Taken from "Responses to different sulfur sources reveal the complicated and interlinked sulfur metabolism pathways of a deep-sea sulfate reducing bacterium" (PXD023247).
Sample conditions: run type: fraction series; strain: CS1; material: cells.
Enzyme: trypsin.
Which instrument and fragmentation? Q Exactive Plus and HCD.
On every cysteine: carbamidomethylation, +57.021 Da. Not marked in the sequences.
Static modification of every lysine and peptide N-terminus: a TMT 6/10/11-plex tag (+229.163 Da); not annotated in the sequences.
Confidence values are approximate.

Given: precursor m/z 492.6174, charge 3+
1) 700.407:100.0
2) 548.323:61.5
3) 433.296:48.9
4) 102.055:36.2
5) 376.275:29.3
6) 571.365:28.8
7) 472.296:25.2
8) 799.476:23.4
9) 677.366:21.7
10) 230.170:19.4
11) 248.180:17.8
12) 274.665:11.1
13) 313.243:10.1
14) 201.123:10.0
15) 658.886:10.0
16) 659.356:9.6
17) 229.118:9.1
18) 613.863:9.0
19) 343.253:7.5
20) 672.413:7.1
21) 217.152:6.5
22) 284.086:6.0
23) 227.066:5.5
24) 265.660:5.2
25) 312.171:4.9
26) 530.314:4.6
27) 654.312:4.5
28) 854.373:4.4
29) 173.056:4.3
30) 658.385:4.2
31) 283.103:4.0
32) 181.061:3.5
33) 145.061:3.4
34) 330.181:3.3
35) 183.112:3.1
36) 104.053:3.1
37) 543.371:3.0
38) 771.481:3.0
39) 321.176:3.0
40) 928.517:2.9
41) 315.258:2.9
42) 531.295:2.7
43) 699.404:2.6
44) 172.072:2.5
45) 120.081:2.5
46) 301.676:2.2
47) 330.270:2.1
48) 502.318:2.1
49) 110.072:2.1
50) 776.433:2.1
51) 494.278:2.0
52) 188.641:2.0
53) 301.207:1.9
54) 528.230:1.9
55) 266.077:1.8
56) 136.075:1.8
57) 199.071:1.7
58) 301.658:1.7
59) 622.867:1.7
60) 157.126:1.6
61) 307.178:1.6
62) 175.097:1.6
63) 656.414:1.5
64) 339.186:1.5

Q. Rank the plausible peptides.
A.
1. IEVEVEN(+0.98)GK: high

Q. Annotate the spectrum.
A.
m/z 102.055: imm. E
m/z 145.061: int(N(+0.98)G-CO)
m/z 173.056: int(N(+0.98)G)
m/z 188.641: y1++
m/z 201.123: int(EV-CO)
m/z 217.152: y2++
m/z 229.118: int(EV)
m/z 230.170: tag ion
m/z 274.665: y3++
m/z 315.258: a1
m/z 330.181: y4-H2O++
m/z 339.186: y4++
m/z 343.253: b1
m/z 376.275: y1
m/z 433.296: y2
m/z 472.296: b2
m/z 530.314: y3-H2O
m/z 531.295: y3-NH3
m/z 543.371: a3
m/z 548.323: y3
m/z 571.365: b3
m/z 659.356: y4-H2O
m/z 672.413: a4
m/z 677.366: y4
m/z 700.407: b4
m/z 771.481: a5
m/z 776.433: y5
m/z 799.476: b5
m/z 928.517: b6

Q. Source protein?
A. Periplasmic [NiFe] hydrogenase large subunit (DQK91_07035, A0A6P1ZIP9), residues 26 to 34.

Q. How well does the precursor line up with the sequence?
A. Compared with the calculated m/z (492.6168), the error amounts to +1.3 ppm.

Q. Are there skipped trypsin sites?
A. Missed sites: 0.